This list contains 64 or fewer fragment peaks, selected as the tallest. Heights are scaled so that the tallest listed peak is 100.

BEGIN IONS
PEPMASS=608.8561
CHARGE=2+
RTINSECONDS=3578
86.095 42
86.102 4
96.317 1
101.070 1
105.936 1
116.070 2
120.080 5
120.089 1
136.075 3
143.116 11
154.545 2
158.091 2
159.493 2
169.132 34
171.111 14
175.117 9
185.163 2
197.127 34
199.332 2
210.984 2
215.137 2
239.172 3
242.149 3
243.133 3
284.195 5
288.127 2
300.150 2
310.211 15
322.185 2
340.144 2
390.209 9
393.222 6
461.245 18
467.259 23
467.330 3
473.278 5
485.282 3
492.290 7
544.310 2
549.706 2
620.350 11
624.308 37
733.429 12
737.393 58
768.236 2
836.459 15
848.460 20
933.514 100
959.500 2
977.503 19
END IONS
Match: GLIPVLYAGSAR - 0.99
Share of listed intensity explained: 77%; Source protein: Pyruvate kinase (AXX17_At5g55530, A0A178UH02); Order not fixed by the main ion series: G1-L2, G9-A11
Peak assignments: immonium L/I = 86.095 | immonium Y = 136.075 | a2 = 143.116 | y1-NH3 = 158.091 | int. PV-CO = 169.132 | b2 = 171.111 | y1 = 175.117 | int. PV = 197.127 | b3 = 284.195 | int. IPV = 310.211 | y4 = 390.209 | y5 = 461.245 | y9++ = 467.259 | int. PVLY = 473.278 | int. PVLYA = 544.310 | y6 = 624.308 | y7 = 737.393 | y8 = 836.459 | y9 = 933.514

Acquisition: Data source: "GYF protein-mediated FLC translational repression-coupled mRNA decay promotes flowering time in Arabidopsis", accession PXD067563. The biological source of the sample is Arabidopsis thaliana. The sample: material: seedlings; time: 1 week old; genotype: gyf-1 complemented with pGYF1-GYF1-GFP; treatment: GFP-Trap pull-down; extract: GFP-Trap immunoprecipitate, on-bead digest. The digest was prepared with trypsin. Mass spectrometer Orbitrap Eclipse, fragmentation HCD.